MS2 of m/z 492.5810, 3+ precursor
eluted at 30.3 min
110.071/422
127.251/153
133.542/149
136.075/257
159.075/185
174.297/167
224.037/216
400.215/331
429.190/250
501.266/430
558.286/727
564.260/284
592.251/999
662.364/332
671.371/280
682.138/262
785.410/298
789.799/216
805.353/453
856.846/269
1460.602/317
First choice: HYAGYVNLGPEQK - 0.99
Chemical formula: C67H98N18O20
Theoretical neutral mass: 1474.7205 Da
Precursor error: +0.5 ppm
Explained intensity: 59%
Backbone bonds with an ion: 6 of 12
Precursor neutral mass: 1474.721 Da
Stretches of unproven order: H1-G4, P10-K13
Fragment annotation:
imm H 110.07
imm Y 136.08
b4 429.19
y4 501.27
y5 558.29
b5 592.25
y6 671.37
y7 785.41
b7 805.35

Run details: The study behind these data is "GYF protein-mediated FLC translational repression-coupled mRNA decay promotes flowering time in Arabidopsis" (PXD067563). Species: Arabidopsis thaliana. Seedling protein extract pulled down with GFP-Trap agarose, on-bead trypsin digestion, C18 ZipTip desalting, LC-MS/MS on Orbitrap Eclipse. Sample details: material: seedlings; time: 1 week old; genotype: wild type; treatment: GFP-Trap pull-down; extract: GFP-Trap immunoprecipitate, on-bead digest. Digest: trypsin. How were the spectra acquired? On Orbitrap Eclipse, using HCD.